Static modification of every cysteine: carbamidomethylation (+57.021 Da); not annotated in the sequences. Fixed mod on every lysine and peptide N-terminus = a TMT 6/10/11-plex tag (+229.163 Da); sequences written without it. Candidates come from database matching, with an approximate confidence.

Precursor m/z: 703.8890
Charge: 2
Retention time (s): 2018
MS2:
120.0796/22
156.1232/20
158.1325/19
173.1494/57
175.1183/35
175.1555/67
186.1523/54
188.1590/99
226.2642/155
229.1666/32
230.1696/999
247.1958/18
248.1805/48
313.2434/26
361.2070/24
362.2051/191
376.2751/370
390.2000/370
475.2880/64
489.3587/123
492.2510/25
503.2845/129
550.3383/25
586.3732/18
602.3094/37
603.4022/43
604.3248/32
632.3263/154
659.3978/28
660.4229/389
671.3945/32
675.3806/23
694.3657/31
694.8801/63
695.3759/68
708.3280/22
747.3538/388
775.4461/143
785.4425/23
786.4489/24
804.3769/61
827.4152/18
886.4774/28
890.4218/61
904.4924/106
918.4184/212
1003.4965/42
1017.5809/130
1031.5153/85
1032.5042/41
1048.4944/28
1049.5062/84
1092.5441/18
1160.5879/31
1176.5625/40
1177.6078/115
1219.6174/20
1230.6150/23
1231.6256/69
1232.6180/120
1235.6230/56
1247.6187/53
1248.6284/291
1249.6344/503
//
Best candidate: CLEN[+0.9840]GNLK
Match confidence: almost certain
Mods: deamidation on N4
Chemical formula: C54[13C]8H105N13[15N]2O19S
Calculated mass: 1405.7641 Da
Mass error: -0.5 ppm
Bonds covered: 7 of 7
Source protein: Dehydrogenase/reductase SDR family member 7 (DHRS7, Q9Y394)
Residues: 94-101
Protein's organism: Homo sapiens
Measured neutral mass: 1405.763 Da
Order taken from the database: none
Fragment assignments: 376.2751 (y1); 489.3587 (y2); 603.4022 (y3); 660.4229 (y4); 775.4461 (y5); 904.4924 (y6); 1017.5809 (y7); 390.2000 (b1); 503.2845 (b2); 632.3263 (b3); 747.3538 (b4); 804.3769 (b5); 918.4184 (b6); 586.3732 (y3-17); 886.4774 (y6-18); 362.2051 (a1); 475.2880 (a2); 890.4218 (a6); 694.8801 (p-18^2); 695.3759 (p-17^2); 230.1696 (intact tag)

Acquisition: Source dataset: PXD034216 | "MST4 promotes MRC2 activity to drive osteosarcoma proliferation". The sample analysed here came from Homo sapiens. Experimental condition: strain: SaOS-2; material: osteosarcoma cells; tmt mix: MST4 overexpression and empty vector control, three replicates each. Digestion was done with trypsin. The spectra come from Orbitrap Fusion, and fragmentation was by HCD.